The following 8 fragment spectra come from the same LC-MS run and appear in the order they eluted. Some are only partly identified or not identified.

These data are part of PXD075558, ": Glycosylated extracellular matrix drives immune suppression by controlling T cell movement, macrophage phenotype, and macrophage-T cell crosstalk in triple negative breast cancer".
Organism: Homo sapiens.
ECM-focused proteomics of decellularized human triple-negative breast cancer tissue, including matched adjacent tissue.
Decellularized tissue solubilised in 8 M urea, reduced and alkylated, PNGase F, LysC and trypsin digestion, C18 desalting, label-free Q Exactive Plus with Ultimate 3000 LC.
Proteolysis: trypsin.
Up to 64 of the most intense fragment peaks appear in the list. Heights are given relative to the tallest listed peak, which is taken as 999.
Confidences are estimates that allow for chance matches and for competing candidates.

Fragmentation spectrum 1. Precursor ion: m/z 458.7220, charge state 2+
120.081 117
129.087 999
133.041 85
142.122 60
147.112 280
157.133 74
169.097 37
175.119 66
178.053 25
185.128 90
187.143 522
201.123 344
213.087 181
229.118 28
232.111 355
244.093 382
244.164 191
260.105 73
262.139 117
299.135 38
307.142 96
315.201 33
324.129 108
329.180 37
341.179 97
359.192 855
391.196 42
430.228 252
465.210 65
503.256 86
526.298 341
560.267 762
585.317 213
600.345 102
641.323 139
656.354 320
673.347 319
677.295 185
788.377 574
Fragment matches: no assignments
Proposed sequence: unassigned

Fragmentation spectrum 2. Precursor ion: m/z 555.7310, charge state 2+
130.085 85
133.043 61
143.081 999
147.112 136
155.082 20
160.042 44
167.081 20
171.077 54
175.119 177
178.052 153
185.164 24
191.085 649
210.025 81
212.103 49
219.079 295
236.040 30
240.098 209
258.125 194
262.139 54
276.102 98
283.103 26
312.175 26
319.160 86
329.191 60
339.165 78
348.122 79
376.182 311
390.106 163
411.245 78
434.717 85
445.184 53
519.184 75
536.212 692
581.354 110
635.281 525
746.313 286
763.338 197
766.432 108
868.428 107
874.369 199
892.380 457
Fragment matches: 130.09 -> y1-NH3, 133.04 -> immonium C(cam), 147.11 -> y1, 191.09 -> a2, 219.08 -> b2, 262.14 -> y2, 319.16 -> y3, 348.12 -> b3, 376.18 -> y4, 390.11 -> internal-C[Carbamidomethyl]GGD, 445.18 -> internal-QVC[Carbamidomethyl]G, 519.18 -> y5-NH3, 536.21 -> y5, 635.28 -> y6, 746.31 -> y7-NH3, 763.34 -> y7, 874.37 -> y8-H2O, 892.38 -> y8
Proposed sequence: SMEQVC[Carbamidomethyl]GGDK (confidence 0.99)
Bond coverage: 8 of 9; Taxon: Homo sapiens

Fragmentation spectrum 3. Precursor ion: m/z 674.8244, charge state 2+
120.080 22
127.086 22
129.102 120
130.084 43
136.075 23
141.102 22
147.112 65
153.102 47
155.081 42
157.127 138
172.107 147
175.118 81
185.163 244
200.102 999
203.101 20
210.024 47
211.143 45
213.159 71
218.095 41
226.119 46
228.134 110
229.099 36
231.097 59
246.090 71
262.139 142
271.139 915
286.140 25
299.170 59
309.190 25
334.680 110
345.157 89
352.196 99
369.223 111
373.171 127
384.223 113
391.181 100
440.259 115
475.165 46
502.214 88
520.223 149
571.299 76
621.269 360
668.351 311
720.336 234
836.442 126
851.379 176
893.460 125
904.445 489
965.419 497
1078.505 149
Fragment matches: 129.10 -> y1-H2O, 130.08 -> y1-NH3, 147.11 -> y1, 172.11 -> a2, 200.10 -> b2, 203.10 -> internal-TE-CO, 218.10 -> internal-NM-CO, 228.13 -> internal-IN, 231.10 -> internal-TE, 246.09 -> internal-NM, 262.14 -> y2, 271.14 -> b3, 299.17 -> internal-AIN, 345.16 -> internal-NMV, 373.17 -> y3-H2O, 384.22 -> b4, 391.18 -> y3, 475.17 -> internal-TEED, 502.21 -> y4-H2O, 520.22 -> y4, 621.27 -> y5, 720.34 -> y6, 851.38 -> y7, 965.42 -> y8, 1078.51 -> y9
Proposed sequence: [Carbamyl]-GVAINMVTEEDK (confidence 0.85)
Bond coverage: 10 of 11; Taxon: Homo sapiens

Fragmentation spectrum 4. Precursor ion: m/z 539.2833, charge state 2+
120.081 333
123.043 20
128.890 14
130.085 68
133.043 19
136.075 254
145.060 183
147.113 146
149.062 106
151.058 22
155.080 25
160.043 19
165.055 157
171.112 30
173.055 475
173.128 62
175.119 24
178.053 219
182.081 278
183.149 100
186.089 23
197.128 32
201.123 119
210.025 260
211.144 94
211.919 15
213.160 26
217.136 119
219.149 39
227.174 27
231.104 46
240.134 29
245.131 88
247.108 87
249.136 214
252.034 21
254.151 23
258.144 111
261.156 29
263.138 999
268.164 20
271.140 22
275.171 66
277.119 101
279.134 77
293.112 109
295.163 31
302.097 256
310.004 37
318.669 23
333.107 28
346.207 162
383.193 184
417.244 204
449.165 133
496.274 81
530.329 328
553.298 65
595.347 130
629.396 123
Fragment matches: 120.08 -> immonium F, 130.09 -> y1-NH3, 145.06 -> a1, 147.11 -> y1, 173.06 -> b1, 258.14 -> y2-NH3, 271.14 -> internal-AAQ, 275.17 -> y2, 302.10 -> b2, 346.21 -> y3, 417.24 -> y4, 449.17 -> b3, 530.33 -> y5, 629.40 -> y6
Proposed sequence: [Carbamyl]-EEFVLAAQK (confidence 0.90)
Bond coverage: 8 of 8; Taxon: Homo sapiens

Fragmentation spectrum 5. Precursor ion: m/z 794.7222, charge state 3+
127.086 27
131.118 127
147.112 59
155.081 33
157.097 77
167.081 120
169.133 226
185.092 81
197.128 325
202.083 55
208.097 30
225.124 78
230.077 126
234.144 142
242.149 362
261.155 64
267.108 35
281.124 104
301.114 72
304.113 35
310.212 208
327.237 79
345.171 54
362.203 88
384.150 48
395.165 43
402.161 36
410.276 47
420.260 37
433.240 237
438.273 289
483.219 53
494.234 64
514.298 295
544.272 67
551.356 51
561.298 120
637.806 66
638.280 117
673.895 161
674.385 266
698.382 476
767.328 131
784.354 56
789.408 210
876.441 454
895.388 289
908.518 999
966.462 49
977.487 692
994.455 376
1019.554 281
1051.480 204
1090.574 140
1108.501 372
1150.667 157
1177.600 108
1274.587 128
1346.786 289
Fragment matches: 127.09 -> internal-GP-CO, 147.11 -> y1, 155.08 -> internal-GP, 157.10 -> internal-VG, 167.08 -> internal-PS-H2O, 185.09 -> internal-PS, 202.08 -> a2, 230.08 -> b2, 234.14 -> y2, 242.15 -> internal-LQ, 267.11 -> internal-HE, 301.11 -> b3, 304.11 -> internal-TSD, 362.20 -> y3, 384.15 -> b4-H2O, 395.17 -> internal-HEQ, 402.16 -> b4, 433.24 -> y4, 483.22 -> b5-H2O, 494.23 -> internal-VHEQ, 544.27 -> y5-NH3, 561.30 -> y5, 674.39 -> y6, 767.33 -> b7, 789.41 -> y7, 876.44 -> y8, 895.39 -> b8, 966.46 -> b19-H2O^2, 977.49 -> y9, 994.46 -> b9, 1051.48 -> b10, 1090.57 -> y10, 1108.50 -> b11, 1177.60 -> y11
Proposed sequence: N[Deamidated]NATVHEQVGGPSLTSDLQAQSK (confidence 0.80); or NN[Deamidated]ATVHEQVGGPSLTSDLQAQSK (confidence 0.20)
Taxon: Homo sapiens

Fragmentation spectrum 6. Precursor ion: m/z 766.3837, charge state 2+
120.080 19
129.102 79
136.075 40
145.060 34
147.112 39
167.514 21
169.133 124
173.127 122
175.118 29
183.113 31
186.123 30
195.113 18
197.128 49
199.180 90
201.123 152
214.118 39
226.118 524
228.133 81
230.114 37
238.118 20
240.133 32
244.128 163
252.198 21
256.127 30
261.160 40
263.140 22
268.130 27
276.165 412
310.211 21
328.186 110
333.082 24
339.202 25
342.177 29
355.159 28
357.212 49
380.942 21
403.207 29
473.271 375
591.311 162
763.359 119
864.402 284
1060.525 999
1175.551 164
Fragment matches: 145.06 -> b1, 169.13 -> internal-PV-CO, 173.13 -> internal-VT-CO, 175.12 -> y1, 183.11 -> internal-VT-H2O, 197.13 -> internal-PV, 201.12 -> internal-VT, 226.12 -> b2-H2O, 244.13 -> b2, 276.17 -> y2, 328.19 -> internal-VLD, 339.20 -> b3-H2O, 357.21 -> b3, 591.31 -> y5, 763.36 -> y7, 864.40 -> y8, 1060.53 -> y10, 1175.55 -> y11
Proposed sequence: [Carbamyl]-TVLDPVTGDLSDTR (confidence 0.90)
Bond coverage: 9 of 13; Taxon: Homo sapiens

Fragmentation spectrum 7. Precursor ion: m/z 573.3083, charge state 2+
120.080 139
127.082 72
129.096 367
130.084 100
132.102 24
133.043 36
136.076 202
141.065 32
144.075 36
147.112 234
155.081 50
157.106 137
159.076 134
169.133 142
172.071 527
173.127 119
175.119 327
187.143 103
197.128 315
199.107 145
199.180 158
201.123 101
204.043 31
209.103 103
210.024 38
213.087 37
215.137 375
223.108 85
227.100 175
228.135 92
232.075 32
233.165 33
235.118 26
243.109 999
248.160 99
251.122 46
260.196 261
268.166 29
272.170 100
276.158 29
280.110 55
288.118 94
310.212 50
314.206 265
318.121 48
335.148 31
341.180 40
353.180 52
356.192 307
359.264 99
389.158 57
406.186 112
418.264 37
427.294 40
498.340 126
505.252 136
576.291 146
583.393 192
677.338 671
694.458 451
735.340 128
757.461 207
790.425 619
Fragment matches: 133.04 -> immonium C(cam), 144.08 -> a2, 172.07 -> b2, 175.12 -> y1, 243.11 -> b3, 318.12 -> y2-NH3, 335.15 -> y2, 356.19 -> b4, 389.16 -> y3-NH3, 406.19 -> y3, 505.25 -> y4, 576.29 -> y5, 677.34 -> y6, 790.43 -> y7
Proposed sequence: [Carbamyl]-GAALITAVAC[Carbamidomethyl]R (confidence 0.85)
Bond coverage: 9 of 10; Taxon: Homo sapiens

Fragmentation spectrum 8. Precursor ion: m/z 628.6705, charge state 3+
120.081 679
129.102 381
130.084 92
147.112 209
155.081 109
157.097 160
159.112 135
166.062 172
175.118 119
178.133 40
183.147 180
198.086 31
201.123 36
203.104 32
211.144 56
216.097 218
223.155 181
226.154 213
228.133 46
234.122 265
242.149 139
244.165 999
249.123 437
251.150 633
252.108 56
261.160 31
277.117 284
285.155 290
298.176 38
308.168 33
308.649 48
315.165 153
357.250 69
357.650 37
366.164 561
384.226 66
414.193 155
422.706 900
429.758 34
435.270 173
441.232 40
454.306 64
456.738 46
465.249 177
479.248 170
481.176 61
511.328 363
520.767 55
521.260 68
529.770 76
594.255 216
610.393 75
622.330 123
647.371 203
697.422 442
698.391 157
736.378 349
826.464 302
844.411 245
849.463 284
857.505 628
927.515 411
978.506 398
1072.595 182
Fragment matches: 129.10 -> y1-H2O, 130.08 -> y1-NH3, 147.11 -> y1, 155.08 -> internal-GP, 157.10 -> internal-VG, 211.14 -> internal-PL, 223.16 -> a2, 226.15 -> y2-H2O, 228.13 -> internal-IN, 244.17 -> y2, 251.15 -> b2, 252.11 -> internal-NH, 308.17 -> b5^2, 357.25 -> y3, 414.19 -> b7-NH3^2, 422.71 -> b7^2, 454.31 -> y4, 479.25 -> b8^2, 481.18 -> internal-NHNN[Deamidated], 511.33 -> y5, 520.77 -> b9-H2O^2, 521.26 -> b9-NH3^2, 529.77 -> b9^2, 610.39 -> y6, 697.42 -> y7, 826.46 -> y8, 844.41 -> b7, 927.52 -> y9
Proposed sequence: LHINHNN[Deamidated]LTESVGPLPK (confidence 0.35); or LHINHN[Deamidated]NLTESVGPLPK (confidence 0.35); or LHIN[Deamidated]HNNLTESVGPLPK (confidence 0.25)
Taxon: Homo sapiens